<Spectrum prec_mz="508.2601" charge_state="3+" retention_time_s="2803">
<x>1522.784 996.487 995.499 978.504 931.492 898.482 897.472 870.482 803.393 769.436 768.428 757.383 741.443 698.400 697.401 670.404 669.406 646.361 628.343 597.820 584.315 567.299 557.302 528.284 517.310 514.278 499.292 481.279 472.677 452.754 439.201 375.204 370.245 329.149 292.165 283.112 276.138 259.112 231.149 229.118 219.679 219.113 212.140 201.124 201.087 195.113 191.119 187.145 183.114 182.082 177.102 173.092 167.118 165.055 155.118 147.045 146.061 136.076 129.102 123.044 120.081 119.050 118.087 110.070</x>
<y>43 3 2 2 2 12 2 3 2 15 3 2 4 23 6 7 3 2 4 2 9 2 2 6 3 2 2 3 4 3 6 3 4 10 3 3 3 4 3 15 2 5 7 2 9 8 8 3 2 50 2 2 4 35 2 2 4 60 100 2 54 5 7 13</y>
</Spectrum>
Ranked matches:
- KM[Oxidation]YKEEGLKAFY (confidence 99%)
PTMs: oxidation on M2; Formula: C71H107N15O20S; Explained intensity: 39%; Backbone bonds with an ion: 7 of 11; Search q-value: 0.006; Observed mass: 1521.758 Da
Fragment assignments: 182.082 -> y1 | 329.149 -> y2 | 528.284 -> y4 | 698.400 -> y6 | 276.138 -> b2 | 439.201 -> b3 | 567.299 -> b4 | 995.499 -> b8 | 597.820 -> b10(2+) | 212.140 -> b2-CH4SO | 259.112 -> b2-NH3 | 375.204 -> b3-CH4SO | 931.492 -> b8-CH4SO | 370.245 -> internal-GLKA | 120.081 -> imm(F) | 136.076 -> imm(Y)

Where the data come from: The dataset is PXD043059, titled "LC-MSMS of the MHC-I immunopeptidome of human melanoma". Sample: Homo sapiens. Experimental condition: extract: MHC class I immunoprecipitated peptides. No protease was added before measurement. Which instrument? orbitrap.